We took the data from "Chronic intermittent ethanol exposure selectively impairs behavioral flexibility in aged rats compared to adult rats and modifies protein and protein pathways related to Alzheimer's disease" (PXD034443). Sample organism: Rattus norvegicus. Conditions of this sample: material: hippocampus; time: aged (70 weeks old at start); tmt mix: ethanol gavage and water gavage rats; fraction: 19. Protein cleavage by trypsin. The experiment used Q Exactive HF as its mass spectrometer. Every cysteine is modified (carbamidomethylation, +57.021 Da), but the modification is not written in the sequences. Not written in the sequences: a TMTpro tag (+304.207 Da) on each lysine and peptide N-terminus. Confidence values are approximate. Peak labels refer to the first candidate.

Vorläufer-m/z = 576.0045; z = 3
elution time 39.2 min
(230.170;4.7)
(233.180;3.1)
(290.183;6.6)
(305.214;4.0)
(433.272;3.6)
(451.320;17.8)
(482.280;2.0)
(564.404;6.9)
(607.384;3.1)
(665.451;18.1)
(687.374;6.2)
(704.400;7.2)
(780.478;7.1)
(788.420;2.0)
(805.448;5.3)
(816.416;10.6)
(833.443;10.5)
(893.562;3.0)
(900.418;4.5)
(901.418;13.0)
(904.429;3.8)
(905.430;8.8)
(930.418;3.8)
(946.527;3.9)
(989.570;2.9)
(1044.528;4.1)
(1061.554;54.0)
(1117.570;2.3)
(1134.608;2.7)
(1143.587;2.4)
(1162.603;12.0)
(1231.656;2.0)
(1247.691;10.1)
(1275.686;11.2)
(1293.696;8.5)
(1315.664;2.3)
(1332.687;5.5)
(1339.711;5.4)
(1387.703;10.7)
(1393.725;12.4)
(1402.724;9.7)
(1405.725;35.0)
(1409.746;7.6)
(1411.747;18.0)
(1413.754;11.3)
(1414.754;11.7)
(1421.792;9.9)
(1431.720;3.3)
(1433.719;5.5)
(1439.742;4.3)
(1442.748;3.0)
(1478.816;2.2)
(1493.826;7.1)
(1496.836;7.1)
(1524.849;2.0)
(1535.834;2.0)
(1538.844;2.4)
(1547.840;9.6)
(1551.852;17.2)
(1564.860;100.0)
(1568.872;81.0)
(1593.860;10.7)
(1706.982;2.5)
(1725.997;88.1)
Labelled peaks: 305.214: intact tag; 433.272: b1; 451.320: y1; 564.404: y2; 665.451: y3; 687.374: b3-NH3; 704.400: b3; 780.478: y4; 805.448: a4; 816.416: b4-NH3; 833.443: b4; 893.562: y5; 946.527: b5; 1044.528: b6-NH3; 1061.554: b6; 1134.608: a7; 1162.603: b7; 1247.691: a8; 1275.686: b8; 1725.997: prec
Best hit: QRDEIDTLK
ID confidence: 0.99
Next best: none in contention
Matched intensity: 38% | Bonds covered: 7 of 8 | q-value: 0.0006 | Neutral mass: 1724.992 Da | Residues the ladder does not order: R2-D3